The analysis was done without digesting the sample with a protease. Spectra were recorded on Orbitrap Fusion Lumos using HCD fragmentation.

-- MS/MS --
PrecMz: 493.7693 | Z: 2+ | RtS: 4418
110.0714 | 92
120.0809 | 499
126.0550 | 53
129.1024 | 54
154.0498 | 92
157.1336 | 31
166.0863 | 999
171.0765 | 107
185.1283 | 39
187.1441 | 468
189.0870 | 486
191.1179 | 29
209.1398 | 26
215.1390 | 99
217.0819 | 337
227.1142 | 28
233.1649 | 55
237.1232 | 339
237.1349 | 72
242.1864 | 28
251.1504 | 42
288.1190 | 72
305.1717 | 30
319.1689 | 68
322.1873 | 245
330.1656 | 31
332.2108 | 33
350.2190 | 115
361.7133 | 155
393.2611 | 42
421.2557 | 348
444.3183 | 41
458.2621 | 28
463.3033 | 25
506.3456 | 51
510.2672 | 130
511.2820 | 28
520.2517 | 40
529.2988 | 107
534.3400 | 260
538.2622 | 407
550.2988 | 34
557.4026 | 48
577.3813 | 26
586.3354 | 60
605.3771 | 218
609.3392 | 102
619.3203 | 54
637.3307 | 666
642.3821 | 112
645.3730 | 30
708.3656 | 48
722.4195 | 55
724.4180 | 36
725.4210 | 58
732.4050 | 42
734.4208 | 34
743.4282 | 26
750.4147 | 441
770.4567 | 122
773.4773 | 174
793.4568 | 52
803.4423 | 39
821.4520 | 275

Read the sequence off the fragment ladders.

At charge 2+, a precursor m/z of 493.7693 gives a neutral mass of 985.524 Da.

In the y series, reading runs from the C-terminus and begins at water plus a proton (19.018):
y1 166.0863: +147.0685 = F
y2 237.1232: +71.0369 = A
y 586.3354: +349.2122 = a gap (residues unknown)
y 770.4567: +184.1213 = a gap consistent with A + L/I
MH+ exceeds the last y ion by 216.07, corresponding to a gap consistent with C + L/I, or D + T, or E + S

b ladder, read from the N-terminal end, beginning with a proton (1.007):
b2 217.0819: +216.0746 = a gap consistent with C + L/I, or D + T, or E + S
b3 288.1190: +71.0371 = A
b5 538.2622: +250.1432 = a gap consistent with H + L/I
b6 637.3307: +99.0685 = V
b7 750.4147: +113.0840 = L/I
b8 821.4520: +71.0373 = A
The whole peptide (MH+ - H2O) lies 147.07 above the last b ion, matching F

Across the two ladders, b 288.1190 to the complement of y 586.3354: 113.08 = L/I
Across the two ladders, b 538.2622 to the complement of y 586.3354: 137.06 = H

Reading, N- to C-terminus: [216.0746]ALHVLAF (unresolved stretches are given as masses). L = Leu or Ile.

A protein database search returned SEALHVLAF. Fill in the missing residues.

216.0746 Da is SE, whose residues add up to 216.075.
Total: 985.523 Da calculated, 985.524 Da from the precursor.

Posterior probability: 99%
Explained peaks: 110.07 -> imm H, 120.08 -> imm F, 157.13 -> int(AL-28), 166.09 -> y1, 185.13 -> int(AL), 189.09 -> a2, 209.14 -> int(HV-28), 217.08 -> b2, 237.12 -> y2, 237.13 -> int(HV), 251.15 -> int(LH), 288.12 -> b3, 319.17 -> b6^2, 322.19 -> int(ALH), 350.22 -> int(LHV), 421.26 -> int(ALHV), 463.30 -> int(LHVL), 510.27 -> a5, 520.25 -> b5-18, 538.26 -> b5, 586.34 -> y5, 609.34 -> a6, 619.32 -> b6-18, 637.33 -> b6, 722.42 -> a7, 732.41 -> b7-18, 750.41 -> b7, 770.46 -> y7, 793.46 -> a8, 803.44 -> b8-18, 821.45 -> b8
Likely interfering peptide: TLSEIKALL (2+, m/z 494.31): 215.14 -> b2, 444.32 -> y4, 557.40 -> y5, 743.43 -> b7, 773.48 -> y7